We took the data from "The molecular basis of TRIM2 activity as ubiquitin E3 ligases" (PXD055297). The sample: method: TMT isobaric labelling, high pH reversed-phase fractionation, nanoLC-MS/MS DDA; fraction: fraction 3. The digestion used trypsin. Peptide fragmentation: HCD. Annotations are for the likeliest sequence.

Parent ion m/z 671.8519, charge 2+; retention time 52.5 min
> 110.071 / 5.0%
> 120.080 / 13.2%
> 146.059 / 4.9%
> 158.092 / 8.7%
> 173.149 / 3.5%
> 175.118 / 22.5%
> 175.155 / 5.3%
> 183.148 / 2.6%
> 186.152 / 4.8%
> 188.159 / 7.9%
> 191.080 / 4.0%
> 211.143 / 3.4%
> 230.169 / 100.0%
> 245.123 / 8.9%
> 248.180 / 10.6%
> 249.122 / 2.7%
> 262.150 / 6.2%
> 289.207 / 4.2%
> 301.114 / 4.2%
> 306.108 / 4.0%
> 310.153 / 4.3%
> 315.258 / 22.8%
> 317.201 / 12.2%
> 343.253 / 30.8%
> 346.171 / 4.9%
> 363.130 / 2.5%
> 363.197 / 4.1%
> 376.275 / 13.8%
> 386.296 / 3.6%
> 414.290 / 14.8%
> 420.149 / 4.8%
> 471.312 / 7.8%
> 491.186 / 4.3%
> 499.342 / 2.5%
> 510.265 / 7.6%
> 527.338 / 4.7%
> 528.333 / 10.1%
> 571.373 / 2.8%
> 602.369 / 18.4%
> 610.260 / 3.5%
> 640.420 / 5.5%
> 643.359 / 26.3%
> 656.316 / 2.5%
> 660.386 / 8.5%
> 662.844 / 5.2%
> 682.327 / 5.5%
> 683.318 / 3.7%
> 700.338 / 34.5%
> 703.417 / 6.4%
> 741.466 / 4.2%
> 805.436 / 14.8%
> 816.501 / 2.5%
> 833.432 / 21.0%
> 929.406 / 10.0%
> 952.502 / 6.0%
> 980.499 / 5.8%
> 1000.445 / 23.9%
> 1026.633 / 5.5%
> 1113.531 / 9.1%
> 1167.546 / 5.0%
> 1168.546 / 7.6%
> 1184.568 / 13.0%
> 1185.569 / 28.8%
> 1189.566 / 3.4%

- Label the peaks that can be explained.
  intact tag 230.169 | y5+ 700.338 | b1+ 343.253 | b5+ 643.359 | y9+ 1000.445 | a1+ 315.258 | y1+ 175.118 | b6+ 833.432 | b2+ 414.290 | a6+ 805.436 | imm F 120.080 | b4+ 528.333 | y8+ 929.406 | y2-NH3+ 245.123 | y1-NH3+ 158.092 | b3+ 471.312 | y4+ 510.265 | y2+ 262.150 | a7+ 952.502 | b7+ 980.499 | y5-H2O+ 682.327 | precursor-H2O++ 662.844 | y3-NH3+ 346.171 | int. GGDW[+3.9949] 420.149 | int. AGGD 301.114 | y3+ 363.197 | int. DW[+3.9949] 306.108 | y5-NH3+ 683.318 | a2+ 386.296 | int. FT 249.122 | int. GDW[+3.9949] 363.130

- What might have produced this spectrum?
  1) [+229.1629]-LAGGDW[+3.9949]FTSR (good)

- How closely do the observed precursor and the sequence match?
  Computed m/z 671.8513, giving +0.9 ppm error.

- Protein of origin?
  Serine/threonine-protein phosphatase 2A 65 kDa regulatory subunit A alpha isoform (PPP2R1A, P30153, Homo sapiens), residues 135 to 144; it is shared, with other genes numbering 1.

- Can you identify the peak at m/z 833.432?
  Ion b6+ is the peak at m/z 833.432: the first 6 residues (LAGGDW), charge 1+.

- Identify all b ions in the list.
  b1, b2, b3, b4, b5, b6 and b7.